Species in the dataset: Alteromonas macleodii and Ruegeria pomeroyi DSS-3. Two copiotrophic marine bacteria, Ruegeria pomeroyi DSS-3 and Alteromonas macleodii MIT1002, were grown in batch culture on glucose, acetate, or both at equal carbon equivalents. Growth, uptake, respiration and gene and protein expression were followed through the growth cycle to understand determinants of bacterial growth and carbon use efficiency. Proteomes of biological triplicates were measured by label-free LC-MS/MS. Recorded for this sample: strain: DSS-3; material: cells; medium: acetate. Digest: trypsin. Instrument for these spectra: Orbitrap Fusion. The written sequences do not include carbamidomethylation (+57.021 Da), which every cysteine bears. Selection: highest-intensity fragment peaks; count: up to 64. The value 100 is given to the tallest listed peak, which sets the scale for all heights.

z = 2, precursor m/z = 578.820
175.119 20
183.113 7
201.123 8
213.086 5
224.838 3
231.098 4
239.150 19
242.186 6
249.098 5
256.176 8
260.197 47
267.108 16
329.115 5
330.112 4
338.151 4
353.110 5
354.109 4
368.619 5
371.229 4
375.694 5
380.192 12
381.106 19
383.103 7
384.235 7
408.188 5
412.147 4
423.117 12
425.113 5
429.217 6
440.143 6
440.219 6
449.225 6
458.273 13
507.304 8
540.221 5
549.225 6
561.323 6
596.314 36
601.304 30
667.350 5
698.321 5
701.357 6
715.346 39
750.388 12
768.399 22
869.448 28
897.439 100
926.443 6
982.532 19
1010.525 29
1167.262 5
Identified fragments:
260.197 y2+ +LK
561.323 y5+ +ATE
256.176 b2+ +VR
384.235 b3+ +Q
596.314 b5+ +PD
667.350 b6+ +A
768.399 b7+ +T
897.439 b8+ +E
449.225 b8++
1010.525 b9+ +L
242.186 y2-H2O+
371.229 y3-H2O+
239.150 b2-NH3+
750.388 b7-H2O+
375.694 b7-H2O++
440.219 b8-H2O++
869.448 a8+
982.532 a9+
213.086 int. PD
231.098 int. TE
Sequence: VRQPDATELK (secure)
Chemical formula: C49H85N15O17 | Cleavages seen: 7 of 9 | Protein: NAD(P) transhydrogenase subunit alpha (pntA, Q5LPM8) | Species: Ruegeria pomeroyi